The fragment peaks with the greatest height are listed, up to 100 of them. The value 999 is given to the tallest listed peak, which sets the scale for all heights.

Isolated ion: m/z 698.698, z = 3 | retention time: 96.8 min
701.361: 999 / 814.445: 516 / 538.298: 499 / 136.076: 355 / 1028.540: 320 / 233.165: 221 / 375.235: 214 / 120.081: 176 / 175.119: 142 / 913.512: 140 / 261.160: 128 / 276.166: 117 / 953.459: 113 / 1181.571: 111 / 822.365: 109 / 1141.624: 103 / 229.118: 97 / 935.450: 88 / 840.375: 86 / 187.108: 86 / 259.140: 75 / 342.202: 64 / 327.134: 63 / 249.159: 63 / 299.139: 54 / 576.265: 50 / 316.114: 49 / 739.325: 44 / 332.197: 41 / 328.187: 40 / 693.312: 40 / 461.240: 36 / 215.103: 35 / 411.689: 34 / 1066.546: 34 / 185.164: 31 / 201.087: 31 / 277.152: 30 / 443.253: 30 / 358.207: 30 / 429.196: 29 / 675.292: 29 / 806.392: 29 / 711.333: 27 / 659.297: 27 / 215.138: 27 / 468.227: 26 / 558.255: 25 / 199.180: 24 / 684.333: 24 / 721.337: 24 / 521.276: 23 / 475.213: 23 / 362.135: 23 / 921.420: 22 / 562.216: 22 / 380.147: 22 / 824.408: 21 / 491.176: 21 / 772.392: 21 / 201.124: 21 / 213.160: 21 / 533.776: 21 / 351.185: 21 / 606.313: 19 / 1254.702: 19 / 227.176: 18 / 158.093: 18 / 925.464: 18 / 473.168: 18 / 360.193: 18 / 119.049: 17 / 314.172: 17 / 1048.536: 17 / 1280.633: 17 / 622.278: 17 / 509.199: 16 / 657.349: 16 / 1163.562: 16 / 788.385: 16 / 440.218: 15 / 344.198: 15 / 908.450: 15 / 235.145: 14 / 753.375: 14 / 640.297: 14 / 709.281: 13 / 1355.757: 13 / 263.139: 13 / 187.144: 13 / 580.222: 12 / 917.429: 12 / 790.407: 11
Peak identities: 175.119 = y1 +R, 276.166 = y2 +T, 375.235 = y3 +V, 538.298 = y4 +Y, 701.361 = y5 +Y, 351.185 = y5^2, 814.445 = y6 +L, 913.512 = y7 +V, 1028.540 = y8 +D, 1141.624 = y9 +L, 1254.702 = y10 +L, 1355.757 = y11 +T, 261.160 = b2 +FL, 332.197 = b3 +A, 461.240 = b4 +E, 576.265 = b5 +D, 739.325 = b6 +Y, 840.375 = b7 +T, 953.459 = b8 +L, 1066.546 = b9 +L, 1181.571 = b10 +D, 1280.633 = b11 +V, 158.093 = y1-NH3, 259.140 = y2-NH3, 358.207 = y3-NH3, 521.276 = y4-NH3, 684.333 = y5-NH3, 558.255 = b5-H2O, 822.365 = b7-H2O, 935.450 = b8-H2O, 1048.536 = b9-H2O, 1163.562 = b10-H2O, 233.165 = a2, 711.333 = a6, 925.464 = a8, 185.164 = internal VL-CO, 187.108 = internal DV-CO, 187.144 = internal TL-CO, 199.180 = internal LL-CO, 201.087 = internal AE, 201.124 = internal VT, 213.160 = internal VL, 215.103 = internal DV, 215.138 = internal TL, 227.176 = internal LL, 229.118 = internal LD, 235.145 = internal YV-CO, 249.159 = internal LY-CO, 263.139 = internal YV, 277.152 = internal LY, 299.139 = internal YY-CO, 314.172 = internal LAE, 316.114 = internal AED, 327.134 = internal YY, 328.187 = internal LDV, 342.202 = internal LLD, 362.135 = internal DYT-H2O, 380.147 = internal DYT, 429.196 = internal LAED, 440.218 = internal LYY, 120.081 = imm(F), 136.076 = imm(Y)
Top hit: FLAEDYTLLDVLYYVTR, near certain, 99%
Elemental formula: C100H148N20O29
Calculated monoisotopic mass: 2093.0721 Da
Backbone bonds with an ion: 15 of 16
Protein: Mitogen-activated protein kinase kinase kinase 5 (MAP3K5, Q99683)
Location: 1330-1346
Measured neutral mass: 2093.072 Da

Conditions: The sample comes from Homo sapiens. The study examines how the apoptosis signal-regulating kinase (ASK1, ASK2, ASK3) signalosome assembles and what its stoichiometry is in human cells under stress from the lipid electrophile 4-hydroxynonenal (HNE). Tagged and endogenous ASK proteins were immunoprecipitated from cells treated with HNE or ethanol vehicle, with control pull-downs and ASK1 siRNA knockdown, then analysed by targeted mass spectrometry with calibration curves. Complexes were also separated by size exclusion chromatography. Sample details: tag: FLAG. Protease for the digest: trypsin. Fragmentation | HCD.